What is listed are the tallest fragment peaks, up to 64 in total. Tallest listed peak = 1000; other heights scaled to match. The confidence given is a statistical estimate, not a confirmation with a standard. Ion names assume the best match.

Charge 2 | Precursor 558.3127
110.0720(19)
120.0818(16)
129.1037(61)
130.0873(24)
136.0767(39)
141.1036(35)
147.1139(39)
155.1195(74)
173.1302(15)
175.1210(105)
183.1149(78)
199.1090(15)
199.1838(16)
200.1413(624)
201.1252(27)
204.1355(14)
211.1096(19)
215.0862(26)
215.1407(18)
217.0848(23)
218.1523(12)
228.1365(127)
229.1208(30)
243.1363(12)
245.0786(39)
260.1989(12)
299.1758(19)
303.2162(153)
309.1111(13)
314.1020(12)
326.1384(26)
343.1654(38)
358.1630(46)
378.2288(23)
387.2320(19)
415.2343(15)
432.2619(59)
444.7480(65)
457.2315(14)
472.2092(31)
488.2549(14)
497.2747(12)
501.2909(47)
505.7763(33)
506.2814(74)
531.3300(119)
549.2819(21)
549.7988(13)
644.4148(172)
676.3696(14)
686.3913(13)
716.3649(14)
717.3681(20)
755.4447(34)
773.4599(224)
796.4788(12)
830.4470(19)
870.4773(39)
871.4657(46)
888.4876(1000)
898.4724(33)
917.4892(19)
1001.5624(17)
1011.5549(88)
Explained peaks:
y1: 175.12
a2: 200.14
int(ID-28): 201.13
b2-17: 211.11
int(EL-28): 215.14
int(DE-28): 217.08
b2: 228.14
int(ID): 229.12
int(EL): 243.14
int(DE): 245.08
y2: 303.22
b3-17: 326.14
b3: 343.17
int(IDE): 358.16
y6-18^2+: 378.23
y6^2+: 387.23
y3-17: 415.23
y3: 432.26
y7^2+: 444.75
int(DELV): 457.23
b4: 472.21
y8^2+: 501.29
y4: 531.33
precursor-17^2+: 549.80
y5: 644.41
y6-18: 755.44
y6: 773.46
y7-18: 870.48
y7-17: 871.47
y7: 888.49
What it could be:
  NIDELVEKR | high, 99%
Modifications: none | Elemental formula: C47H82N14O17 | Share of listed intensity explained: 77% | Cleavages seen: 8 of 8 | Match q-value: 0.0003 | Precursor neutral mass: 1114.611 Da

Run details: For digestion, trypsin was used. Instrument: Orbitrap Fusion Lumos; fragmentation: HCD.